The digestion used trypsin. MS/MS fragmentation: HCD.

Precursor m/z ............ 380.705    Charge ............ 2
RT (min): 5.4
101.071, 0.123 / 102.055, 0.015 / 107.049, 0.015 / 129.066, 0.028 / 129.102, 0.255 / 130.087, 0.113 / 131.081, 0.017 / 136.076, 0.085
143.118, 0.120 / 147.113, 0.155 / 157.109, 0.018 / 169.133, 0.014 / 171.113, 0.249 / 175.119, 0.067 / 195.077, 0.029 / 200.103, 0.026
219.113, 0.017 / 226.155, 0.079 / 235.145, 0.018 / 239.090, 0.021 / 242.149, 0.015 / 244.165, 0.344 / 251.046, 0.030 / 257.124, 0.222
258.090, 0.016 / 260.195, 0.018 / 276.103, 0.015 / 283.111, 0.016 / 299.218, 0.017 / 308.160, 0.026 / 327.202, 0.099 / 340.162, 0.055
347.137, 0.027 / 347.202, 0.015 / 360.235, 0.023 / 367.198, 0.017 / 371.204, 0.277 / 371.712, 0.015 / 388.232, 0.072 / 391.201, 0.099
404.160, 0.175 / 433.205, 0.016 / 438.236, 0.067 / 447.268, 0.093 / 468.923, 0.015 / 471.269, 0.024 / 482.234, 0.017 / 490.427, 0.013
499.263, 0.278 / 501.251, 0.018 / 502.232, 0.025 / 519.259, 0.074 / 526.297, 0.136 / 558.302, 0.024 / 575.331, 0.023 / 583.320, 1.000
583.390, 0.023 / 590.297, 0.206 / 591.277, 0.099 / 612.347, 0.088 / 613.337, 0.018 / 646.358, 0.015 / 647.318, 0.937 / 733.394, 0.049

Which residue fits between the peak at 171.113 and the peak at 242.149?
The spacing comes out at 71.036. That corresponds to alanine (A), residue mass 71.037.

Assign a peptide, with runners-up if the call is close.
- IGAQM[Oxidation]PK | confident

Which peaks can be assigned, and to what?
[(583.32, "y6-CH4SO+"), (647.32, "y6+"), (244.17, "y2+"), (129.10, "y1-H2O+"), (171.11, "b2+"), (257.12, "int(GAQ)"), (590.30, "y5+"), (404.16, "int(GAQM[Oxidation])"), (147.11, "y1+"), (526.30, "y5-CH4SO+"), (101.07, "imm(Q)"), (143.12, "a2+"), (130.09, "y1-NH3+"), (327.20, "y3-CH4SO+"), (391.20, "y3+"), (226.16, "y2-H2O+"), (519.26, "y4+"), (347.14, "int(AQM[Oxidation])"), (502.23, "y4-NH3+"), (501.25, "y4-H2O+"), (242.15, "b3+")]

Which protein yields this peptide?
ATP-dependent zinc metalloprotease FtsH (ftsH1, Q187D7), residues 192 to 198.

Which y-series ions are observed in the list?
y1, y2, y3, y4, y5 and y6.

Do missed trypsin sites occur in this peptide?
No.

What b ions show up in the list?
b2 and b3.